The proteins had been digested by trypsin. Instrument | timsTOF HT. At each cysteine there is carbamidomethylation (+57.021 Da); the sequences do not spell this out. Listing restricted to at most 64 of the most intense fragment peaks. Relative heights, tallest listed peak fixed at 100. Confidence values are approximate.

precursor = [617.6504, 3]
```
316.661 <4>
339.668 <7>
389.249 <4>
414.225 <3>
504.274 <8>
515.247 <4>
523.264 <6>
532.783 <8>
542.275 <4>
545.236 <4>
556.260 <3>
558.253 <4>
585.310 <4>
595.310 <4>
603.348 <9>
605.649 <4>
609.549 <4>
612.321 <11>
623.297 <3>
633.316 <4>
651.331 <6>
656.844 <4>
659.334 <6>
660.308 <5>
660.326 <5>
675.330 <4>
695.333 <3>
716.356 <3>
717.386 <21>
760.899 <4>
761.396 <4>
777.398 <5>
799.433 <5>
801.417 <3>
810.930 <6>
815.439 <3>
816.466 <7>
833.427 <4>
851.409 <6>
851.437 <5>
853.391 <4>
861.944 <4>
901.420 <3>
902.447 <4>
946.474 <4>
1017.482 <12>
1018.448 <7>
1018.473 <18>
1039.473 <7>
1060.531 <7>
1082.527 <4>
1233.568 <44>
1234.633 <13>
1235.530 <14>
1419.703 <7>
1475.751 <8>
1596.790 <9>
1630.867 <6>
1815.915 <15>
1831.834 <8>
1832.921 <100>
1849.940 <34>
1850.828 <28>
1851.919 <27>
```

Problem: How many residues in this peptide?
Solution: Residue count: 16.

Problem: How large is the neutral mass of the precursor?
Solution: 1849.929 Da, from (m/z − 1.00728) × 3.

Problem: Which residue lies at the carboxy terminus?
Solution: Lysine, i.e. K.

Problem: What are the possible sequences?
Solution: QGINQHLEDVNVDNKK
Confidence: 0.99
Next best: none

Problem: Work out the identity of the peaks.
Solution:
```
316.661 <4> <unassigned>
339.668 <7> <b6++>
389.249 <4> <y3+>
414.225 <3> <unassigned>
504.274 <8> <y4+>
515.247 <4> <unassigned>
523.264 <6> <b5-H2O+>
532.783 <8> <unassigned>
542.275 <4> <unassigned>
545.236 <4> <unassigned>
556.260 <3> <unassigned>
558.253 <4> <unassigned>
585.310 <4> <unassigned>
595.310 <4> <unassigned>
603.348 <9> <y5+>
605.649 <4> <unassigned>
609.549 <4> <unassigned>
612.321 <11> <unassigned>
623.297 <3> <unassigned>
633.316 <4> <unassigned>
651.331 <6> <unassigned>
656.844 <4> <unassigned>
659.334 <6> <unassigned>
660.308 <5> <unassigned>
660.326 <5> <b6-H2O+>
675.330 <4> <unassigned>
695.333 <3> <unassigned>
716.356 <3> <unassigned>
717.386 <21> <y6+>
760.899 <4> <unassigned>
761.396 <4> <unassigned>
777.398 <5> <unassigned>
799.433 <5> <y7-NH3+>
801.417 <3> <unassigned>
810.930 <6> <unassigned>
815.439 <3> <unassigned>
816.466 <7> <y7+>
833.427 <4> <y14++>
851.409 <6> <unassigned>
851.437 <5> <unassigned>
853.391 <4> <unassigned>
861.944 <4> <y15++>
901.420 <3> <unassigned>
902.447 <4> <b8-H2O+>
946.474 <4> <unassigned>
1017.482 <12> <b9-H2O+>
1018.448 <7> <b9-NH3+>
1018.473 <18> <unassigned>
1039.473 <7> <unassigned>
1060.531 <7> <y9+>
1082.527 <4> <unassigned>
1233.568 <44> <unassigned>
1234.633 <13> <unassigned>
1235.530 <14> <unassigned>
1419.703 <7> <unassigned>
1475.751 <8> <unassigned>
1596.790 <9> <unassigned>
1630.867 <6> <unassigned>
1815.915 <15> <unassigned>
1831.834 <8> <unassigned>
1832.921 <100> <unassigned>
1849.940 <34> <unassigned>
1850.828 <28> <unassigned>
1851.919 <27> <unassigned>
```

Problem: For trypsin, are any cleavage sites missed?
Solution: 1 altogether: after K15.

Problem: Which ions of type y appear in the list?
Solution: y3, y4, y5, y6, y7, y9, y14 and y15.